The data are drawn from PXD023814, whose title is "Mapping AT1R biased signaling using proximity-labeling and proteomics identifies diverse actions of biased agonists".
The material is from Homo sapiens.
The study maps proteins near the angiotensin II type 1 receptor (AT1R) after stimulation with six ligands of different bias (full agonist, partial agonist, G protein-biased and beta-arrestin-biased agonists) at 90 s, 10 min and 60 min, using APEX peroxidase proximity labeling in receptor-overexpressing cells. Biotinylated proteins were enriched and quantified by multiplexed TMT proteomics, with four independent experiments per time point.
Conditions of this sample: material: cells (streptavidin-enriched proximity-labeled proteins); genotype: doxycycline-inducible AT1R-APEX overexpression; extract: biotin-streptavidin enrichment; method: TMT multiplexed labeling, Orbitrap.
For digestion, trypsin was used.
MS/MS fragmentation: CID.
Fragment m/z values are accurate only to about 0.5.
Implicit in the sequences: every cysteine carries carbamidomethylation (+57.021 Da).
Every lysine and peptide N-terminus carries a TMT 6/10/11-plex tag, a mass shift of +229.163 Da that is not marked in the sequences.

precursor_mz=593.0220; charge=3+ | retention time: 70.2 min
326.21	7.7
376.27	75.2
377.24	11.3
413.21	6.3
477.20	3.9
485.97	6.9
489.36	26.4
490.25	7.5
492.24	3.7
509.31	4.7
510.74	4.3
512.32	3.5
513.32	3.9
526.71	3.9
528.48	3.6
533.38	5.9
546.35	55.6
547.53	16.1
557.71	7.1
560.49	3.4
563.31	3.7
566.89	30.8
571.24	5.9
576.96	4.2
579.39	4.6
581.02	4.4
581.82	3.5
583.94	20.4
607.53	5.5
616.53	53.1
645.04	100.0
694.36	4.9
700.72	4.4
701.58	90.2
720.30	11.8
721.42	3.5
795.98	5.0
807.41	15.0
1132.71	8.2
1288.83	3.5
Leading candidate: TFLESPLDVGIK
Certainty: confident, 99%
Modified residues: only the fixed ones
Molecular formula: C77[13C]8H139N15[15N]2O23
Share of listed intensity explained: 81%
Cleavages seen: 7 of 11
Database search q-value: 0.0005
Precursor neutral mass: 1776.044 Da
Explained peaks:
376.27  y1
489.36  y2
546.35  y3
485.97  y7^2+
720.30  b4
807.41  b5
509.31  b7^2+
1132.71  b8
566.89  b8^2+
616.53  b9^2+
645.04  b10^2+
701.58  b11^2+
563.31  a3
377.24  y1 M+1
490.25  y2 M+1
547.53  y3 M+1
721.42  b4 M+1